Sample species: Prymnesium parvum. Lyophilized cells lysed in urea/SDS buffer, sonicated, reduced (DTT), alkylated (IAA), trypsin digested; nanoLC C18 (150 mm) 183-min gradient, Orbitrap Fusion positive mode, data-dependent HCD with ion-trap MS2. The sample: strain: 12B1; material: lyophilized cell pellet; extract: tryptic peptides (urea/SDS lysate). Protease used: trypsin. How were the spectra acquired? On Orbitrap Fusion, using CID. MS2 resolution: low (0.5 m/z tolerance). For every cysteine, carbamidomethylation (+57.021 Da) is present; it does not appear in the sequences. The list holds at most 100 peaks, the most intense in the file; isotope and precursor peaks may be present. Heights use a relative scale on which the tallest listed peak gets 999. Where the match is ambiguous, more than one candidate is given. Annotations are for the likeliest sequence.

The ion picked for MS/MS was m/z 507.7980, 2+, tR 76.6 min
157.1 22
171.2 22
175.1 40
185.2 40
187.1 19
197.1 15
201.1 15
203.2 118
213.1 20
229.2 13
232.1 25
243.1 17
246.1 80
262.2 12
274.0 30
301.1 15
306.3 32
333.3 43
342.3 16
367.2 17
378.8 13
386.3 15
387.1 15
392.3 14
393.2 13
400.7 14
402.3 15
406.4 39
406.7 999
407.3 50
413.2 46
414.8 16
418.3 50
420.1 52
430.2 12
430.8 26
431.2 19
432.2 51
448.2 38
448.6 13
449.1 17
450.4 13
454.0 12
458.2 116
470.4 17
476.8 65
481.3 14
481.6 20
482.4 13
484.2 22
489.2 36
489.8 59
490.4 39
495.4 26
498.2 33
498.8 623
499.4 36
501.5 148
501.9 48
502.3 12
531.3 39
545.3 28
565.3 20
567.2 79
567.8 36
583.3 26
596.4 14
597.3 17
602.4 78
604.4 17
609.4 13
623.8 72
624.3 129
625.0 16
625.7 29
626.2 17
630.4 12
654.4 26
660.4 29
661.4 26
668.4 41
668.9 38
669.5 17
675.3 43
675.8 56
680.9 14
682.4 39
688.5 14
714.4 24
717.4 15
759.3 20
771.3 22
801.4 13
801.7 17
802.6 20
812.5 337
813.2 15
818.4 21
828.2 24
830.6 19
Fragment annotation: 232.1 is y2 +GR, 333.3 is y3 +T, 432.2 is y4 +V, 545.3 is y5 +L, 602.4 is y6 +G, 812.5 is y8 +PL, 406.7 is y8++, 203.2 is b2 +TT, 413.2 is b4 +PL, 583.3 is b6 +GL, 682.4 is b7 +V, 157.1 is y1-H2O, 185.2 is b2-H2O, 565.3 is b6-H2O, 498.8 is precursor-H2O++
Best match: TTPLGLVTGR (confidence 99%)
Modifications: none
Precursor error: -5.4 ppm
Bonds covered: 6 of 9
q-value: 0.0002